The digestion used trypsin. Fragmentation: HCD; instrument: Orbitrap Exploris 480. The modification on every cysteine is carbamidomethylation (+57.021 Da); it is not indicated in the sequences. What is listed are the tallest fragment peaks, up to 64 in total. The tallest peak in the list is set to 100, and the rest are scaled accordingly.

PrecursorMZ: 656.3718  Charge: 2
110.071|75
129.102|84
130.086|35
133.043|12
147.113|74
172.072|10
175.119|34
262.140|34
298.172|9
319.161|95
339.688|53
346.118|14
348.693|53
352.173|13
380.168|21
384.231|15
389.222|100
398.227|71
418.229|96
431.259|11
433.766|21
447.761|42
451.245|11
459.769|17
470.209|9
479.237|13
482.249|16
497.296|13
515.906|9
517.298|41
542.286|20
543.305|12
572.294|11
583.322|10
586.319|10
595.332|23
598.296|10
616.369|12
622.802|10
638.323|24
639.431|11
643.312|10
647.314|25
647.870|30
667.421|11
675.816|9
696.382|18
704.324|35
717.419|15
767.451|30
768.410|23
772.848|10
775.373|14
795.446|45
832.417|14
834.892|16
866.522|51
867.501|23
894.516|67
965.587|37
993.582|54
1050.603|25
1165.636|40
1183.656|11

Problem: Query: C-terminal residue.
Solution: Lysine, K.

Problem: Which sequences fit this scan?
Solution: {"RTSHITVVVGDK": "99%"}

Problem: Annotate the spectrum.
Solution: 389.222 b7-H2O++ | 418.229 y4 | 319.161 y3 | 129.102 y1-H2O | 110.071 immonium H | 147.113 y1 | 398.227 b7++ | 894.516 b8 | 993.582 b9 | 348.693 b6++ | 339.688 b6-H2O++ | 866.522 a8 | 795.446 b7 | 447.761 b8++ | 517.298 y5 | 1165.636 b11 | 965.587 a9 | 130.086 y1-NH3 | 262.140 y2 | 767.451 a7 | 1050.603 b10 | 595.332 b5 | 696.382 b6 | 482.249 b4 | 717.419 y7 | 497.296 b9++ | 616.369 y6 | 583.322 b11++